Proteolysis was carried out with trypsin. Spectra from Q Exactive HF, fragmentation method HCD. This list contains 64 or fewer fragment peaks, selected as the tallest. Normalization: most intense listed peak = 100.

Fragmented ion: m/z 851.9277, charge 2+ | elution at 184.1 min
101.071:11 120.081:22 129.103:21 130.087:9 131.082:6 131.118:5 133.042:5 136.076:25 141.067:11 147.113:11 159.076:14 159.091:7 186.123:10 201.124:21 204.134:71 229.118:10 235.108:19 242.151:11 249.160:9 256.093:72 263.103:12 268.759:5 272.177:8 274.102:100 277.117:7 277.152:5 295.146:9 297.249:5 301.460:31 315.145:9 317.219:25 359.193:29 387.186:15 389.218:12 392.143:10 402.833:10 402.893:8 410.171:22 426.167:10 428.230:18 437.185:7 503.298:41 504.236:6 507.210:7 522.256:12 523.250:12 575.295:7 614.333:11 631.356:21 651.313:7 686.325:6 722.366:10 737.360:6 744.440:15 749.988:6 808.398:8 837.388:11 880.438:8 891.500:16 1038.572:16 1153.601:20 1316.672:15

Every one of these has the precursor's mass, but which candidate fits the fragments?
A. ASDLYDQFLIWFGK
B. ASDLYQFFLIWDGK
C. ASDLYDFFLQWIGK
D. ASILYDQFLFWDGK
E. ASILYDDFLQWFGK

Answer: C
Matched b and y ions: 8 for A, 7 for B, 13 for C, 3 for D and 3 for E.

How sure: high, 99%
Marked peaks: b3 274.10, b3-H2O 256.09, y2 204.13, y4 503.30, a4 359.19, y3 317.22, Imm-Y 136.08, Imm-F 120.08, int(DFF) 410.17, y1-H2O 129.10, int(DL-CO) 201.12, y5 631.36, y9 1153.60, int(DF-CO) 235.11, int(LQW) 428.23, y8 1038.57, y7 891.50, y10 1316.67, y6 744.44, b4 387.19, b2 159.08, int(DF) 263.10, int(FLQ) 389.22, b2-H2O 141.07, Imm-Q 101.07, int(LQ) 242.15, y1 147.11, y5-NH3 614.33, int(YDF) 426.17, int(DL) 229.12, y2-H2O 186.12, y1-NH3 130.09, int(FF) 295.15, int(QW) 315.15, int(FLQW) 575.30, int(DLYD) 507.21, Imm-W 159.09, a2 131.08